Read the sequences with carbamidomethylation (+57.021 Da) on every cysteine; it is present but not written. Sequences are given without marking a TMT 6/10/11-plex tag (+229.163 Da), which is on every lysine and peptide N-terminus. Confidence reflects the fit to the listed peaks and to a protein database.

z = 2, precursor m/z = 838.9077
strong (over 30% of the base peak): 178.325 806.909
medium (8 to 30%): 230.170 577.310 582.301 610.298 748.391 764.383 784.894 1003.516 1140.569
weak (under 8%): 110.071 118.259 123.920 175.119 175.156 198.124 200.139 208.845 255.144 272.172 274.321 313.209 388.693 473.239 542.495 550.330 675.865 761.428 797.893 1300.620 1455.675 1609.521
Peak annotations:
m/z 110.071: Imm-H
m/z 175.119: y1
m/z 230.170: tag ion
m/z 255.144: y2-NH3
m/z 272.172: y2
m/z 473.239: b2-CH4SO
m/z 577.310: y5
m/z 610.298: b3-CH4SO
m/z 806.909: precursor-CH4SO²⁺
m/z 1003.516: y9
m/z 1140.569: y10
m/z 1300.620: y11
Peptide call: M(ox)CHPSIEGFTPR (almost certain, 99%)
Elemental formula: C69[13C]4H114N19[15N]O21S2 | Calculated monoisotopic mass: 1675.8013 Da | Precursor mass error: -0.3 ppm | Explained intensity: 59% | Source protein: Carbamoyl-phosphate synthase [ammonia], mitochondrial (CPS1, P31327) | Protein positions: 815-826 | Taxon: Homo sapiens | Measured neutral mass: 1675.801 Da | Stretches of unproven order: P4-E7, G8-T10

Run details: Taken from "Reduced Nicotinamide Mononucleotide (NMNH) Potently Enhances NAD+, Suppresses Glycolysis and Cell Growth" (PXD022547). Origin (species): Homo sapiens. The study tests whether reduced nicotinamide mononucleotide (NMNH) raises NAD+ and NADH more strongly than NMN and how it affects glycolysis, the TCA cycle and cell growth. Proteomics of human cultured cells treated with NMNH or control used TMT sixplex labelling, so each run holds a mix of conditions, apparently split into HPLC fractions. Conditions of this sample: material: cultured cells. The protease here was trypsin. Fragmentation by HCD; spectra measured on Orbitrap Fusion Lumos.